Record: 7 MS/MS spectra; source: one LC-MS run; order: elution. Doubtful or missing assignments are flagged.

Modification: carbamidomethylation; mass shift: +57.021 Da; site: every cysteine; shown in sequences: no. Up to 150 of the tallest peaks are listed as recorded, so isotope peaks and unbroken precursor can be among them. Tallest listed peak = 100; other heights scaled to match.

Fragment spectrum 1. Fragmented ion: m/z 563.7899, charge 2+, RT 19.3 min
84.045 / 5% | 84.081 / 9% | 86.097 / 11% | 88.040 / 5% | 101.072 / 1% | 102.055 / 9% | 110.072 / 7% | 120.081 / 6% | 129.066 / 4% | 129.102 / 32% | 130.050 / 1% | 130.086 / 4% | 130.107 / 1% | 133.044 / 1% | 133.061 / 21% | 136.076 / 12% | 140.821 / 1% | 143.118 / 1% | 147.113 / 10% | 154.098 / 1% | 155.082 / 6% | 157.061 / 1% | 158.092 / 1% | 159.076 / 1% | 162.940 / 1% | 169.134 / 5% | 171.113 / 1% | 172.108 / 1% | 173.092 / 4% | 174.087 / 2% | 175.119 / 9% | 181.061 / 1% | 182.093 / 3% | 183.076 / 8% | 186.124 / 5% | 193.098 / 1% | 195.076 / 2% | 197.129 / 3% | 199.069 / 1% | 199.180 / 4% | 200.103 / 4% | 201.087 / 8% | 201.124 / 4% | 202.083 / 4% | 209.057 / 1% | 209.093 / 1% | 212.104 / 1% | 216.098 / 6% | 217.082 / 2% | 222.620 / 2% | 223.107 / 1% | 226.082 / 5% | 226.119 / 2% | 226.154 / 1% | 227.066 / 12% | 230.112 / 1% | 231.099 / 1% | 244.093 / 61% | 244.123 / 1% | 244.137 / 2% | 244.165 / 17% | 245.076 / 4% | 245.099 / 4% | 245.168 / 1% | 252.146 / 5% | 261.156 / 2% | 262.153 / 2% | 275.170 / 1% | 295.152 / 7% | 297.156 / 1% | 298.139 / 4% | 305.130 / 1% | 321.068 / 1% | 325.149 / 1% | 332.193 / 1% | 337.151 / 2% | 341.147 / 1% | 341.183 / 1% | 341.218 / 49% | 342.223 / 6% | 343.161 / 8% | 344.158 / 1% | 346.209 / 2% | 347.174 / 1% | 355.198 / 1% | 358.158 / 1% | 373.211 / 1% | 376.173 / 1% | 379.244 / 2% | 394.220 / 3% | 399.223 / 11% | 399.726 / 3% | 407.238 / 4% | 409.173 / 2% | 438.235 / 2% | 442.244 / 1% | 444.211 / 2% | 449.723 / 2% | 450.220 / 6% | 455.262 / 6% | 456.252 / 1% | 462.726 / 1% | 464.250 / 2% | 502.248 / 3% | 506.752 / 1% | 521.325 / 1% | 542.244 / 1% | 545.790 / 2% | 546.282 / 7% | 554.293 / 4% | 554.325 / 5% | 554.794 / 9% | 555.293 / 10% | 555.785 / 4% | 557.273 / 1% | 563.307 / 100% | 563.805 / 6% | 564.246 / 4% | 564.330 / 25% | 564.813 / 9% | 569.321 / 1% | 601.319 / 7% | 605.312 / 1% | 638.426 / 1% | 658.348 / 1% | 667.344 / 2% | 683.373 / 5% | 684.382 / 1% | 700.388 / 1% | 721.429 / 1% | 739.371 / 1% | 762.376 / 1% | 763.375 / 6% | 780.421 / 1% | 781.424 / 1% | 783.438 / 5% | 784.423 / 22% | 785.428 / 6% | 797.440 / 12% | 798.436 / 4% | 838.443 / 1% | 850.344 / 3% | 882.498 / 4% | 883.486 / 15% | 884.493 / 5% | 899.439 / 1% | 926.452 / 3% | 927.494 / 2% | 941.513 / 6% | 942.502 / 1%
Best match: EAEPVVEEPK, 90%
Matched peaks: 147.113 -> y(1); 244.165 -> y(2); 373.211 -> y(3); 502.248 -> y(4); 601.319 -> y(5); 700.388 -> y(6); 797.440 -> y(7); 399.223 -> y(7) 2+; 201.087 -> b(2); 129.102 -> y(1)-H2O; 130.086 -> y(1)-NH3; 226.154 -> y(2)-H2O; 355.198 -> y(3)-H2O; 780.421 -> y(7)-NH3; 183.076 -> b(2)-H2O; 409.173 -> b(4)-H2O; 102.055 -> a(1); 173.092 -> a(2); 84.045 -> imm. E-H2O; 84.081 -> imm. K-NH3; 130.107 -> y(1)-H2O iso1; 245.168 -> y(2) iso1; 399.726 -> y(7) 2+ iso1; 781.424 -> y(7)-NH3 iso1

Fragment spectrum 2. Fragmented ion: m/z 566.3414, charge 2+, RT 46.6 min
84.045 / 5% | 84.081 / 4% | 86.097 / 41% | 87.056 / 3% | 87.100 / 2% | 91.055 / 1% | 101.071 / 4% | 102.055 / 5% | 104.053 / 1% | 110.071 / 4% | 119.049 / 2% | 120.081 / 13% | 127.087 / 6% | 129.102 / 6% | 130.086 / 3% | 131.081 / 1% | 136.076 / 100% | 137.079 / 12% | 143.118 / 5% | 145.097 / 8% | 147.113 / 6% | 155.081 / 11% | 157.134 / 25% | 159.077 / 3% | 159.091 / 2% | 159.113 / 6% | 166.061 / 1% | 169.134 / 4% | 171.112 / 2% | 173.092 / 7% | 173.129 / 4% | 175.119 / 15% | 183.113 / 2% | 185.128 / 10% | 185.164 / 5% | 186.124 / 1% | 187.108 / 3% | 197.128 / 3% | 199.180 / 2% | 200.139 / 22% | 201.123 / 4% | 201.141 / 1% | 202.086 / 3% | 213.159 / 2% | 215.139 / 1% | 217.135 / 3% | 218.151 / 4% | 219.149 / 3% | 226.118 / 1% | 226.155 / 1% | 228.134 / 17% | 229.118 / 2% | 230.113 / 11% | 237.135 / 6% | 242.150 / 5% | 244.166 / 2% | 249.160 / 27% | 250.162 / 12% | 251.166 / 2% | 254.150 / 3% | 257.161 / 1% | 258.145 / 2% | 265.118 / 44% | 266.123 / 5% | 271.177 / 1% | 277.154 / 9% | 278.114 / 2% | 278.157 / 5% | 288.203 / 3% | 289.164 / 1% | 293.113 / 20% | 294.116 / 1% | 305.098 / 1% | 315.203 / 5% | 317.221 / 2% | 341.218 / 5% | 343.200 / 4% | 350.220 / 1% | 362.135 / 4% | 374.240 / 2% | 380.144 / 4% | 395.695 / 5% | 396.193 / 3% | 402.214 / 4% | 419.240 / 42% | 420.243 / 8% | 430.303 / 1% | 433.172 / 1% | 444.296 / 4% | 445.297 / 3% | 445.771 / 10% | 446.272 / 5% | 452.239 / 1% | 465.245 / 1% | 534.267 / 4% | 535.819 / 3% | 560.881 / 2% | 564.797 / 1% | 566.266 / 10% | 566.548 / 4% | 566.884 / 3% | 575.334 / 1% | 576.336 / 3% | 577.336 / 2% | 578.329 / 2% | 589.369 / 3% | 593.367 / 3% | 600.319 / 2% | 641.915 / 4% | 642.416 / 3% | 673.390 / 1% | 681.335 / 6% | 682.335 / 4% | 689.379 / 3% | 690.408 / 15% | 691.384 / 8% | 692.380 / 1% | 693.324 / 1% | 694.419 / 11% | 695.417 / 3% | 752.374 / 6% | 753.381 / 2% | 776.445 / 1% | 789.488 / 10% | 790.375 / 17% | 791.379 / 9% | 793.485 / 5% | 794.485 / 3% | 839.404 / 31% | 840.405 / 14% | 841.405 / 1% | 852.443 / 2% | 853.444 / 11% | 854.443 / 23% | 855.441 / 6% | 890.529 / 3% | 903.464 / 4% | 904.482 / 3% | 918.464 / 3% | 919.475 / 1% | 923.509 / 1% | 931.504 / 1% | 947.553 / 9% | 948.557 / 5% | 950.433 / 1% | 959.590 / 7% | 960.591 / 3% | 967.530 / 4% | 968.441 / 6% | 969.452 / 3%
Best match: ALGPVTYLVAK, 99%
Matched peaks: 147.113 -> y(1); 218.151 -> y(2); 317.221 -> y(3); 430.303 -> y(4); 593.367 -> y(5); 694.419 -> y(6); 793.485 -> y(7); 890.529 -> y(8); 445.771 -> y(8) 2+; 947.553 -> y(9); 185.128 -> b(2); 242.150 -> b(3); 129.102 -> y(1)-H2O; 130.086 -> y(1)-NH3; 200.139 -> y(2)-H2O; 201.123 -> y(2)-NH3; 576.336 -> y(5)-NH3; 776.445 -> y(7)-NH3; 157.134 -> a(2); 254.150 -> internal GPV; 673.390 -> internal PVTYLV; 84.081 -> imm. K-NH3; 86.097 -> imm. L/I; 136.076 -> imm. Y; 87.100 -> imm. L/I iso1; 137.079 -> imm. Y iso1; 201.141 -> y(2)-H2O iso1; 446.272 -> y(8) 2+ iso1; 695.417 -> y(6) iso1; 794.485 -> y(7) iso1; 948.557 -> y(9) iso1
Likely co-fragmented peptide: YESAFDPFR (2+, m/z 566.26): 175.119 -> y(1); 293.113 -> b(2); 380.144 -> b(3); 419.240 -> y(3); 534.267 -> y(4); 681.335 -> y(5); 752.374 -> y(6); 839.404 -> y(7)

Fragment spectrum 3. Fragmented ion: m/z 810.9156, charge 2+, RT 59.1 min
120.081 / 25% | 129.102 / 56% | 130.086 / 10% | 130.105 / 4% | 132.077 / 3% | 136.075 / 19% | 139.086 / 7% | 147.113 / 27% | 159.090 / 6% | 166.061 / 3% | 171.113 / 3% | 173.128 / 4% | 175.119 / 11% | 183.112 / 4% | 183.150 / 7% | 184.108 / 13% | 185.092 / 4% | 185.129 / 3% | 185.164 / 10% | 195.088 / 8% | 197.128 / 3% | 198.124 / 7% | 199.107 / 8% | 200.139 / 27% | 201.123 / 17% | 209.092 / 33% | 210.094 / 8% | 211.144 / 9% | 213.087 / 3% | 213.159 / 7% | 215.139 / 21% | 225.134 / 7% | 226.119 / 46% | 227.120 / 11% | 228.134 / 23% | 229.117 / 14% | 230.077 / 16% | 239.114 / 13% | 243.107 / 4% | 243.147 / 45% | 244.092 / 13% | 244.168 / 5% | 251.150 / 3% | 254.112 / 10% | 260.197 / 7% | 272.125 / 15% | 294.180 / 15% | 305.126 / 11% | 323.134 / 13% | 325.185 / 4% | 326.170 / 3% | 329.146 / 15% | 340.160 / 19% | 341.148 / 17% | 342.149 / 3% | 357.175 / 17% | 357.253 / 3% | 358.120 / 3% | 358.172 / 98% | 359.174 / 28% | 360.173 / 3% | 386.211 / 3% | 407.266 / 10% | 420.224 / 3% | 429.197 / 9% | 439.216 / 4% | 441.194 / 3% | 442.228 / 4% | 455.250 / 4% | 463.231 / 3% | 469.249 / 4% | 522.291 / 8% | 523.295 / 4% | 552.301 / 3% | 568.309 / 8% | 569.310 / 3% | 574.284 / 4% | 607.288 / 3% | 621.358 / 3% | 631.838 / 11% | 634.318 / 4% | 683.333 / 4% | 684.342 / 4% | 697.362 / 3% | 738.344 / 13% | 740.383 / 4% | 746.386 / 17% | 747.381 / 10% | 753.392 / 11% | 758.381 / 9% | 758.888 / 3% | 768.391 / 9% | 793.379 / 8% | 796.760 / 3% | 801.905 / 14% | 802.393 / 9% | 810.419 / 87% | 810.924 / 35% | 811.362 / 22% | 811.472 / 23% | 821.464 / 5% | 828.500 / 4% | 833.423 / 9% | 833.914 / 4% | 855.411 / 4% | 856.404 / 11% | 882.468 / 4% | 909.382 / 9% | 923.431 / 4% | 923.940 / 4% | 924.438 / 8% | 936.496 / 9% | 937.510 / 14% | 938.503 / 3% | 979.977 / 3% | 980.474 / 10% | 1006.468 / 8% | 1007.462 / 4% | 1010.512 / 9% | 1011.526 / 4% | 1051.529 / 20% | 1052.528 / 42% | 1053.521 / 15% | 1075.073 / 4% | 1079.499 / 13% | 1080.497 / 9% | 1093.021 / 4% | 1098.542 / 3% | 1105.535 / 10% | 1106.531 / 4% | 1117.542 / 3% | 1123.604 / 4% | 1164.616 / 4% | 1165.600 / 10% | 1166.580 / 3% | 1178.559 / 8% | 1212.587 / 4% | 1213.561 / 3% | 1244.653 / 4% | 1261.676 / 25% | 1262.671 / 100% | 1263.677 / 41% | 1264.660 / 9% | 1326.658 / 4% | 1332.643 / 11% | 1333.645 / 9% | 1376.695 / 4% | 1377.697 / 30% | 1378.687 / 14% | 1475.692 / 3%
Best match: no peptide assigned

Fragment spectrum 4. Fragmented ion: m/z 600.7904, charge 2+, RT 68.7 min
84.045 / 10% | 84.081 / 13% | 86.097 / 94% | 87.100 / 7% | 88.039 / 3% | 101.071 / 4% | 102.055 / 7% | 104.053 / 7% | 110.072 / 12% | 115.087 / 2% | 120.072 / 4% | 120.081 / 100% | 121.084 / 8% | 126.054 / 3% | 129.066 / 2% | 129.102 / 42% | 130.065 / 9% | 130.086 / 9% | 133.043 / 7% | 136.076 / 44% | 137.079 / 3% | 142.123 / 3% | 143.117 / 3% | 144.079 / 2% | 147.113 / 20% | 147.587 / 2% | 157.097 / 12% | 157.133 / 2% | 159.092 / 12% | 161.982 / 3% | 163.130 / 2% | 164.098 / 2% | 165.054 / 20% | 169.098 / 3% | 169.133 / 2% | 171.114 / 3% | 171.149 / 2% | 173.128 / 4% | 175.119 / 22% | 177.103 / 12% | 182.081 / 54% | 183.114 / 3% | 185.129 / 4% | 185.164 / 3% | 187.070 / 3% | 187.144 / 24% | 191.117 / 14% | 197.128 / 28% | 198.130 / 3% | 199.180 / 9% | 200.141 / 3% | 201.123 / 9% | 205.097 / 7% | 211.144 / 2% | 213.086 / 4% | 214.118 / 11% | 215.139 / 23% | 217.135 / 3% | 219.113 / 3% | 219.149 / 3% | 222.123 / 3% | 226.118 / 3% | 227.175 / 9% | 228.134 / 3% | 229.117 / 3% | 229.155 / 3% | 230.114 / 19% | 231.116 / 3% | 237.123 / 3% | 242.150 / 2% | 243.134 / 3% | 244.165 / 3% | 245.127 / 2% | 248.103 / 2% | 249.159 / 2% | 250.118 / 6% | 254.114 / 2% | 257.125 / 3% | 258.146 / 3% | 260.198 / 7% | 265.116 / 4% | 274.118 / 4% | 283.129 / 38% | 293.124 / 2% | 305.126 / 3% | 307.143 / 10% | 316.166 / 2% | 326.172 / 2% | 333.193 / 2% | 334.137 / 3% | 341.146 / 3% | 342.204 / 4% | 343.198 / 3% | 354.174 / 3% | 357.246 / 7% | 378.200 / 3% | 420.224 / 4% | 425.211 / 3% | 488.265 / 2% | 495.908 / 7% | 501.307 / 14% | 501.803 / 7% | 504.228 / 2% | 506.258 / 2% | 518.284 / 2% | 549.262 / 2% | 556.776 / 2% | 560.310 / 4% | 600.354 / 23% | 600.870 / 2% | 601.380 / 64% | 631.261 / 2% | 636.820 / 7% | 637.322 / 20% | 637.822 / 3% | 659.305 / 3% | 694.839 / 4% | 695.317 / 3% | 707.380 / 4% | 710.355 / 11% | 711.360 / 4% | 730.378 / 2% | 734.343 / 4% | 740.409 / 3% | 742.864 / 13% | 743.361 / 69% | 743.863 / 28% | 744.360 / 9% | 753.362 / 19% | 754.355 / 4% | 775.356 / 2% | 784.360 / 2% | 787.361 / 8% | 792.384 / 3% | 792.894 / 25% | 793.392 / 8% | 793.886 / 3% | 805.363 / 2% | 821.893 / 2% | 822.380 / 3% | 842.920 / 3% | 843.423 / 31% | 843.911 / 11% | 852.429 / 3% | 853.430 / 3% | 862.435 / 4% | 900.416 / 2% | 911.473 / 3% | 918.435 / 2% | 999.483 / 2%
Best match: unknown

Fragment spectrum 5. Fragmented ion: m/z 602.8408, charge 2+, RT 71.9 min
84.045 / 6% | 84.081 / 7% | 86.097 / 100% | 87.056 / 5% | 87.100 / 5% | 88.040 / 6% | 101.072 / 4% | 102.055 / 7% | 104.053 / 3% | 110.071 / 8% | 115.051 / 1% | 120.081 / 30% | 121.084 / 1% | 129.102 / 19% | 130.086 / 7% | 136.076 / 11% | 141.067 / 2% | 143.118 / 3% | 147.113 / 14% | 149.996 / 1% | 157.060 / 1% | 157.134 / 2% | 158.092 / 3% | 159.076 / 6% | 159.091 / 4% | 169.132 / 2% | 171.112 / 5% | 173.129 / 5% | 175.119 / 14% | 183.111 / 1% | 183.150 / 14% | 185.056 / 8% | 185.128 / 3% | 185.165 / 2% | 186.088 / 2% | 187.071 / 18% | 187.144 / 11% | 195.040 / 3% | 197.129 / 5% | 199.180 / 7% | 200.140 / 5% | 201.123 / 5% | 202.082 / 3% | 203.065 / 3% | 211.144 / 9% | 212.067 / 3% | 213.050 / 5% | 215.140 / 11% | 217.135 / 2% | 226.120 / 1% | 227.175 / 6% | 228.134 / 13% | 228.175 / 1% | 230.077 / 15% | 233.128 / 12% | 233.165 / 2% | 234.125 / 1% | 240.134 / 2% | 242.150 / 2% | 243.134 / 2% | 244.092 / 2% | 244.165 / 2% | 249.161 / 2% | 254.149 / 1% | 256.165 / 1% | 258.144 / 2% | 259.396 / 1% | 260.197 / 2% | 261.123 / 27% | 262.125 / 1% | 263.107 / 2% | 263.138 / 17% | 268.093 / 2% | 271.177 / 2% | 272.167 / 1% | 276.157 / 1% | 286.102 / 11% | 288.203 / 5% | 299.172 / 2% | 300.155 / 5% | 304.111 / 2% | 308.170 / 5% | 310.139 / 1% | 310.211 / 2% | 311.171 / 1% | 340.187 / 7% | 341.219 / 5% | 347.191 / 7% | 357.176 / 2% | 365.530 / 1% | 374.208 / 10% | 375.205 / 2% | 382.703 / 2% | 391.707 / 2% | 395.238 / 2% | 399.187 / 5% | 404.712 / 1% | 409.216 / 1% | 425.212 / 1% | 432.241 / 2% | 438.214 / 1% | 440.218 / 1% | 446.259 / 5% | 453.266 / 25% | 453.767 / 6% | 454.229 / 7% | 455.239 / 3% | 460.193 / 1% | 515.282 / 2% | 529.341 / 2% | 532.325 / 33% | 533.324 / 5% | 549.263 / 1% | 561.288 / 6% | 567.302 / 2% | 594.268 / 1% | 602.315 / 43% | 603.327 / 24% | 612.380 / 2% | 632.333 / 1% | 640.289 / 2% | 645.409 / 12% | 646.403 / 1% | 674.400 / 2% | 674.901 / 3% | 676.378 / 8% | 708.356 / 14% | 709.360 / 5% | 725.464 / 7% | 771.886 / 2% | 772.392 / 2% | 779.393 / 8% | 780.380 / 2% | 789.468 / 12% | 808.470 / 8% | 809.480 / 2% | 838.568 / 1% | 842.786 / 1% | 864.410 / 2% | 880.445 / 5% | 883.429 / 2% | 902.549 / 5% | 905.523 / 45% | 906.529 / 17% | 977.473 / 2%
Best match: no reliable match

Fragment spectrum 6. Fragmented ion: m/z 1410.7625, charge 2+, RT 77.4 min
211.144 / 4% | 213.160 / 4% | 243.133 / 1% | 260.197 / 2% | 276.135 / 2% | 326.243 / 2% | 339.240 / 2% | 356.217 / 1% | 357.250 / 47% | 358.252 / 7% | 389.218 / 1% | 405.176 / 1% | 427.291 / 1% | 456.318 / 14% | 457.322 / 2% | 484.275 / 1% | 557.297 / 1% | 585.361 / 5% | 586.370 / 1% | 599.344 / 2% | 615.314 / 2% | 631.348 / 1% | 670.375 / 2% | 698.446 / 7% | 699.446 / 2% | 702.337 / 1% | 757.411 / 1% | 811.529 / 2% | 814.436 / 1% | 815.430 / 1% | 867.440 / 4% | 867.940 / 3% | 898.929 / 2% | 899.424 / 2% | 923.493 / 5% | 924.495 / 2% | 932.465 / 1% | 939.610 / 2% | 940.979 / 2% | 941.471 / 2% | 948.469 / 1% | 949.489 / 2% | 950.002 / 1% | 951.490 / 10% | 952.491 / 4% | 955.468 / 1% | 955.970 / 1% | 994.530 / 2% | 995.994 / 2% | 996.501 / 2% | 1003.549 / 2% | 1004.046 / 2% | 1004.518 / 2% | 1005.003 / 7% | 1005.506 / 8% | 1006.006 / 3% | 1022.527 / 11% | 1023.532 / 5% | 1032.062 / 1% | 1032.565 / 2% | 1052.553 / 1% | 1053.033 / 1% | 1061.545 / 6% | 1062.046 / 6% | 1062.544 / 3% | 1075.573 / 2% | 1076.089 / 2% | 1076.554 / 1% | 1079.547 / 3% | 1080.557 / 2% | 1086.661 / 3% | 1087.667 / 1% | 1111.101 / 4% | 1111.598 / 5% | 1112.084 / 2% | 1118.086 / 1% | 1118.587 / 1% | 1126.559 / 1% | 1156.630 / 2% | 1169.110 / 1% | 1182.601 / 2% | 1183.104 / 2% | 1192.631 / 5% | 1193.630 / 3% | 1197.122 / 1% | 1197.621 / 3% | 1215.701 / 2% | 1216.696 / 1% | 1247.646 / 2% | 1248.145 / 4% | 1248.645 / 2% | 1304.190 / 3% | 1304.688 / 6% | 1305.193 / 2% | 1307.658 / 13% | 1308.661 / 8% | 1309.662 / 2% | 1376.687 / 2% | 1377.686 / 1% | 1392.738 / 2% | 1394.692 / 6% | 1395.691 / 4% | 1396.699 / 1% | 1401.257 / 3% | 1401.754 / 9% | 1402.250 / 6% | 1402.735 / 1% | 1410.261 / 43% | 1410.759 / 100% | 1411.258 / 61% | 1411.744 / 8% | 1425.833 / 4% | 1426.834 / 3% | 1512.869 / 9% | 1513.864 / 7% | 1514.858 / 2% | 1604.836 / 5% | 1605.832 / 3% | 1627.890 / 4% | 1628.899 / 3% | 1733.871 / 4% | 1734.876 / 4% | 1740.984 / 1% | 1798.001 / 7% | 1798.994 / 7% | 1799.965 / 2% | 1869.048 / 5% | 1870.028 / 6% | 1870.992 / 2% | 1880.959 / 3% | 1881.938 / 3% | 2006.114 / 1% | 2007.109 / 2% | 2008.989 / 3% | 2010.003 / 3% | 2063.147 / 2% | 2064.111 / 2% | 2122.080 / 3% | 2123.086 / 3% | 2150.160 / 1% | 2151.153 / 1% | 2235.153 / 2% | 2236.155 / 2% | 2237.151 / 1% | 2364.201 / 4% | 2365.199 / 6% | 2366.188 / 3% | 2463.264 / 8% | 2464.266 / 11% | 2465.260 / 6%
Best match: no reliable match

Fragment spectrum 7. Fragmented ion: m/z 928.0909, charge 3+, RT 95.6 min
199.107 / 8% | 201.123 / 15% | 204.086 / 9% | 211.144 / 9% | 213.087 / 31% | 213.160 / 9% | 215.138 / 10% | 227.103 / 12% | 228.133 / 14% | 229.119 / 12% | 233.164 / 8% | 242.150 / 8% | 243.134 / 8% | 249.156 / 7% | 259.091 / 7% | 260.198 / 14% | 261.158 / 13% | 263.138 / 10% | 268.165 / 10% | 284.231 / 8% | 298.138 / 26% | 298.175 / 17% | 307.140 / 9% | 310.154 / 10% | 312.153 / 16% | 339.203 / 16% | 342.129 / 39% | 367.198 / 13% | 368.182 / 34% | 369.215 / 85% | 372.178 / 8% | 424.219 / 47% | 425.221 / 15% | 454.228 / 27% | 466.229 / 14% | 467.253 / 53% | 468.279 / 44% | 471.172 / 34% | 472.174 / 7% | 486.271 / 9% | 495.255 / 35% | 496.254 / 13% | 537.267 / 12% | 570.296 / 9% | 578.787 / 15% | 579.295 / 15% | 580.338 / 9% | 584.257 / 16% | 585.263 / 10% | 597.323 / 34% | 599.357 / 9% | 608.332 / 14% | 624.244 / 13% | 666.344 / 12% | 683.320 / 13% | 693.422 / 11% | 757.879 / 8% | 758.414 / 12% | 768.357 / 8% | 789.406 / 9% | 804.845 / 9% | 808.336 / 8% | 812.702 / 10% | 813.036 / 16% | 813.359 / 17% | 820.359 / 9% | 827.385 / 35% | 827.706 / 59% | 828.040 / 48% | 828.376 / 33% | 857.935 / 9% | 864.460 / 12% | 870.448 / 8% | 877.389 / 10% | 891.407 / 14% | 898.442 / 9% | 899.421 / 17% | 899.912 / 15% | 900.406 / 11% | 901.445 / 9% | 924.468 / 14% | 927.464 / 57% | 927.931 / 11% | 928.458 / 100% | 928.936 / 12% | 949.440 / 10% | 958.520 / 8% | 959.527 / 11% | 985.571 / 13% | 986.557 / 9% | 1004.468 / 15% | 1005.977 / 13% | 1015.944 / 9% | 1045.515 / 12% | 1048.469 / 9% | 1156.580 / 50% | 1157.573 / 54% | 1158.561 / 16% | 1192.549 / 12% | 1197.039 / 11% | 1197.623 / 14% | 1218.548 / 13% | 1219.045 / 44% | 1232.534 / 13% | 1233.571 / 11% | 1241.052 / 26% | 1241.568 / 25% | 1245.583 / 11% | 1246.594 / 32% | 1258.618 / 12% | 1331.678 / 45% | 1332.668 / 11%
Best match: unidentified

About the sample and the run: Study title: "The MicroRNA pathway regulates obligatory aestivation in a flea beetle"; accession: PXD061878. Taxonomy: Psylliodes chrysocephalus. Peptides were produced with trypsin as the protease. MS/MS on Q Exactive, fragmentation by HCD.